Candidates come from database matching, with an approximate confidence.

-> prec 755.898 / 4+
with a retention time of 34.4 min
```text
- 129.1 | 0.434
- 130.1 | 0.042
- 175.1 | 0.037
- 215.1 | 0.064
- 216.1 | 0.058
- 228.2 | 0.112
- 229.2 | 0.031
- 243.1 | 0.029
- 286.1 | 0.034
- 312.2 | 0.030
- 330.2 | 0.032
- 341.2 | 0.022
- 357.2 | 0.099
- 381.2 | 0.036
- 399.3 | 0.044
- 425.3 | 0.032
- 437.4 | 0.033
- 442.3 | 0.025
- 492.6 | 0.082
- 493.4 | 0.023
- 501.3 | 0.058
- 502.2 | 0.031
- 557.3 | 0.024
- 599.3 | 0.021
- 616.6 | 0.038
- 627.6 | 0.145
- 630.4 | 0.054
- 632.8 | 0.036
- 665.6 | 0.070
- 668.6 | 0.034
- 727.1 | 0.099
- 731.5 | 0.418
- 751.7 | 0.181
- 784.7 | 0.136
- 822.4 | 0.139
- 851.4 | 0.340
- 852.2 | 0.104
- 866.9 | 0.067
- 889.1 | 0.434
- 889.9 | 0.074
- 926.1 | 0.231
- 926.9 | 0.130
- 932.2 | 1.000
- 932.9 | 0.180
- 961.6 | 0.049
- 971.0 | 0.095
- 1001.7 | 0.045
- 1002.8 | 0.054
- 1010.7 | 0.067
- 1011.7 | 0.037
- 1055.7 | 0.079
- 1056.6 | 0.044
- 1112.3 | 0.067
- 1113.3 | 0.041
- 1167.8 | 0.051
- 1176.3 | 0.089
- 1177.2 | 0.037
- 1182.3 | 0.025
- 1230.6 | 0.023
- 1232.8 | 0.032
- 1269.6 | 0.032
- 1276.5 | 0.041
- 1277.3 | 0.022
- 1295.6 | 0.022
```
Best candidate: VKELSIQIDDERQHVNDQKDQLTLR, very strong, 99%
Modified residues: none
Theoretical neutral mass: 3019.5687 Da
Share of listed intensity explained: 50%
Backbone bonds with an ion: 13 of 24
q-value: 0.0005
Precursor neutral mass: 3019.563 Da
Peaks accounted for:
175.1: y1
228.2: b2
357.2: b3
437.4: y7^2
501.3: y8^2
557.3: b5
627.6: y15^3
630.4: y5
751.7: p-H2O^4
784.7: y19^3
822.4: y20^3
851.4: y21^3
889.1: y22^3
932.2: y23^3
1010.7: b17^2
1055.7: y17^2
1112.3: y18^2
1176.3: y19^2
1230.6: y10
1232.8: y20^2

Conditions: Taxonomy: Mus musculus. Conditions of this sample: strain: TX1072 female embryonic stem cell line or derived clone; material: embryonic stem cell nuclear extract; extract: anti-FLAG immunoprecipitation, on-bead digest. Enzyme: trypsin. MS instrument: Orbitrap Fusion | fragmentation: HCD. Fragment m/z values are accurate only to about 0.5.